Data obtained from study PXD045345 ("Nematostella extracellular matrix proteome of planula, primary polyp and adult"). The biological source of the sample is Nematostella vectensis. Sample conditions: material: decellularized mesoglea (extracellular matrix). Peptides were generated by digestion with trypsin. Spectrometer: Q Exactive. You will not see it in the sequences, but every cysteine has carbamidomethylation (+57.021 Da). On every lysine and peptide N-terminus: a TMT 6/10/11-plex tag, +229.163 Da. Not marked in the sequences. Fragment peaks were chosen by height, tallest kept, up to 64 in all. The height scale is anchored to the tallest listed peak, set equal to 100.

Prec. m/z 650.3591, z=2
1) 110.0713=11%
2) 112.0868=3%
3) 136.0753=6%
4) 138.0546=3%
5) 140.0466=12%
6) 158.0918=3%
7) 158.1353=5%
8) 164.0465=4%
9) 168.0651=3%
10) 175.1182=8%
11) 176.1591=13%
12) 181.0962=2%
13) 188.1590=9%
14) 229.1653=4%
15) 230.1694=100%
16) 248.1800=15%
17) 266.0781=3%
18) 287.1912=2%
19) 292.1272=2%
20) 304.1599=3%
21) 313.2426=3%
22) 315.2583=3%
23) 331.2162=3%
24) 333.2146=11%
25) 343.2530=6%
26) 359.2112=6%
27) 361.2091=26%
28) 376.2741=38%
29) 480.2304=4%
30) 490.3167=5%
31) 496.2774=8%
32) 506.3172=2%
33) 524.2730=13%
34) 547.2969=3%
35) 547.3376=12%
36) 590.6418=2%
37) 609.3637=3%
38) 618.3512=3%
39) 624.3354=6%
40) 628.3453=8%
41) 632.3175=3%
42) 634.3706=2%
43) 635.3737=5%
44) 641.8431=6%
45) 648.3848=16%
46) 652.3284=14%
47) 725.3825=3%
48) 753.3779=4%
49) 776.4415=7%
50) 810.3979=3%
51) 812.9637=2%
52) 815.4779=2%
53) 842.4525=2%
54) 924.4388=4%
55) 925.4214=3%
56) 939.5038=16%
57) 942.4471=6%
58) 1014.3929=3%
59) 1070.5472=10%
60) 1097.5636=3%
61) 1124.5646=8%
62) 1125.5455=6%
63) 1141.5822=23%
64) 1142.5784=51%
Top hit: MYQTGNK (firm)
Chemical formula: C51[13C]8H96N12[15N]2O16S; Calculated monoisotopic mass: 1298.7059 Da; Share of listed intensity explained: 51%; Bonds covered: 6 of 6; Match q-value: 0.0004; Source protein: Uncharacterized protein (NEMVEDRAFT_v1g214960, A7SNH9); Location: 1077-1083; Organism: Nematostella vectensis; Residues whose order the peaks leave open: none
Fragment matches: 136.08 is Y immonium, 230.17 is tag ion, 333.21 is a1, 361.21 is b1, 376.27 is y1, 490.32 is y2, 496.28 is a2, 524.27 is b2, 547.34 is y3, 624.34 is a3, 641.84 is parent-NH3²⁺, 648.38 is y4, 652.33 is b3, 725.38 is a4, 753.38 is b4, 776.44 is y5, 810.40 is b5, 924.44 is b6, 939.50 is y6